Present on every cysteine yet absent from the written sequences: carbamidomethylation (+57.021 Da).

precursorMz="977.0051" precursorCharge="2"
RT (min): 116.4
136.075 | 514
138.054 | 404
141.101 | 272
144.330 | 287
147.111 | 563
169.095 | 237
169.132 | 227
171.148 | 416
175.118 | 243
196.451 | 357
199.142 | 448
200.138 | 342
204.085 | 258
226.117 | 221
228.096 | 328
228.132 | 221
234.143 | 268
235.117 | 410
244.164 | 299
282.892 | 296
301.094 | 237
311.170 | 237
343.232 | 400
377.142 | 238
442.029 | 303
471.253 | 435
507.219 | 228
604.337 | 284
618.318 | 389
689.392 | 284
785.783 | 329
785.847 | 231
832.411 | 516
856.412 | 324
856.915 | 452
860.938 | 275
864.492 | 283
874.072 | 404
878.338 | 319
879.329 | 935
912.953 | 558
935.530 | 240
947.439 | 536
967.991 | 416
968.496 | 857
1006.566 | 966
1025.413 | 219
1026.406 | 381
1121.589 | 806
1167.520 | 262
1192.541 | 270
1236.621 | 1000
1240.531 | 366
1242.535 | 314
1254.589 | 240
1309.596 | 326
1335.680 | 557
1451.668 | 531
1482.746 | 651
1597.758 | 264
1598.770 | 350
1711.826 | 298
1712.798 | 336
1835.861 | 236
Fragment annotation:
y1: 147.111
LN-28 internal: 200.138
LN internal: 228.132
y2: 234.143
NDF internal: 377.142
b4: 471.253
y5: 604.337
b5: 618.318
b7: 832.411
y15^2: 856.412
y15^2+i: 856.915
y7: 864.492
y16^2: 912.953
y8: 935.530
b8: 947.439
precursor-18^2: 967.991
precursor-17^2: 968.496
y9: 1006.566
y10: 1121.589
y11: 1236.621
y12: 1335.680
y13: 1482.746
y14: 1597.758
y14+i: 1598.770
y15: 1711.826
Peptide call: KLNDFVDDAAFIRDVSK
Confidence: 99%
Mods: none
Formula: C87H137N23O28
Monoisotopic mass: 1952.0003 Da
Error: -2.4 ppm
Share of listed intensity explained: 48%
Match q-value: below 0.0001

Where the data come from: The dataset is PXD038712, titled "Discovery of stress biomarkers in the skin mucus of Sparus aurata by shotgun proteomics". This sample is of Sparus aurata origin. The sample: material: skin mucus; treatment: hypoxia. Proteolysis was carried out with trypsin. Data acquired on Q Exactive.